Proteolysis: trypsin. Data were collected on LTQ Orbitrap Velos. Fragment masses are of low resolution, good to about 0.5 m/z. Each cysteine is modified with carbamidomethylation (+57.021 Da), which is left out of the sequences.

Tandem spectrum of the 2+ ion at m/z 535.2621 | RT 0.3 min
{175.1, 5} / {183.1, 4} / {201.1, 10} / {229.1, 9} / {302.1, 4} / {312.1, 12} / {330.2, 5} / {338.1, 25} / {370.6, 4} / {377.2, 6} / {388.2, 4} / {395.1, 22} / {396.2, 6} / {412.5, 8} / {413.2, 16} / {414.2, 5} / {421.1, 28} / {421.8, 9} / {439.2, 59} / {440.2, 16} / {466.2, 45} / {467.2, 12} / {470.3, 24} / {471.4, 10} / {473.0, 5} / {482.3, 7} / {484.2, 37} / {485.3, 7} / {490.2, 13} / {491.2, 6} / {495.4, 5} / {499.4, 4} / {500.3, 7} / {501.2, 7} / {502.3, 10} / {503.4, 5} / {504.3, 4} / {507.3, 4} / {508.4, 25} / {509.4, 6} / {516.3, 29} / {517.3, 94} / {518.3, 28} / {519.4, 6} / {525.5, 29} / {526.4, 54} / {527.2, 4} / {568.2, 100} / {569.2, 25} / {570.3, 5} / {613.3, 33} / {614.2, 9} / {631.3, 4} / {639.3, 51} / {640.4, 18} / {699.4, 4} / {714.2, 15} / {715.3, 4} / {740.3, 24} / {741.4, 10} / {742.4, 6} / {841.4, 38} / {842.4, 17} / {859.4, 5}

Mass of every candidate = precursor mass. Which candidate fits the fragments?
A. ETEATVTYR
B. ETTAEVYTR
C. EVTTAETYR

Best fit: C
The number of matched b and y ions is 6 for A, 4 for B and 14 for C.

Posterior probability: 0.90
Labelled peaks: 175.1 [y_1 +R], 338.1 [y_2 +Y], 439.2 [y_3 +T], 568.2 [y_4 +E], 639.3 [y_5 +A], 740.3 [y_6 +T], 841.4 [y_7 +T], 229.1 [b_2 +EV], 330.2 [b_3 +T], 502.3 [b_5 +TA], 631.3 [b_6 +E], 312.1 [b_3-H2O], 413.2 [b_4-H2O], 484.2 [b_5-H2O], 613.3 [b_6-H2O], 714.2 [b_7-H2O], 201.1 [a_2], 302.1 [a_3], 526.4 [precursor-H2O(2+)], 414.2 [b_4-H2O 13C], 440.2 [y_3 13C], 485.3 [b_5-H2O 13C], 569.2 [y_4 13C], 614.2 [b_6-H2O 13C], 640.4 [y_5 13C], 715.3 [b_7-H2O 13C], 741.4 [y_6 13C], 842.4 [y_7 13C]